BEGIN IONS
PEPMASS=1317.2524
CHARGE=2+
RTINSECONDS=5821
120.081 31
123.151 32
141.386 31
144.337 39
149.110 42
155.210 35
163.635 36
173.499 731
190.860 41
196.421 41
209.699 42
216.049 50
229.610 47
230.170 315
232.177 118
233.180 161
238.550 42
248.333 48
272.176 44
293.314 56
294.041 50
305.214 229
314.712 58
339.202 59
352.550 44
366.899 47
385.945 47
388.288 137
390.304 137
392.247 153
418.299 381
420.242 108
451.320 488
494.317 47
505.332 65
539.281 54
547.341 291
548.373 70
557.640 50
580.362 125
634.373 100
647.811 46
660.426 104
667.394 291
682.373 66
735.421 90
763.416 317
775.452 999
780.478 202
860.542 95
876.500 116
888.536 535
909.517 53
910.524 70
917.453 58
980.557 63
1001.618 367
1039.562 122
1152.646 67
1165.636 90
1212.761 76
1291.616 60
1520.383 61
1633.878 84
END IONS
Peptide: (tmtpro)-LELDILPLQEANAELSEK(tmtpro)
Match confidence: 0.99
Modifications: a TMTpro tag on the N-terminus and a TMTpro tag on K18
Calculated monoisotopic mass: 2632.4820 Da
Error: +3.1 ppm
Share of listed intensity explained: 52%
Bonds covered: 13 of 17
Protein match: Nucleoprotein TPR (Tpr, F1MA98)
Location: 1300-1317
Protein's organism: Rattus norvegicus
Order not fixed by the main ion series: P7-E10, A11-N12
Peak annotations:
451.320,y1
580.362,y2
667.394,y3
780.478,y4
909.517,y5
980.557,y6
1165.636,y8
418.299,b1
547.341,b2
660.426,b3
775.452,b4
888.536,b5
1001.618,b6
390.304,a1
860.542,a5
339.202,internal-PLQ
539.281,internal-PLQEA
305.214,intact tag

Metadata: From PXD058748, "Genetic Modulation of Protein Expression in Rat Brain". Material from Rattus norvegicus was analysed. The sample: material: whole brain. Peptides were generated by digestion with trypsin. The instrument was Orbitrap Fusion, and the fragmentation method was HCD.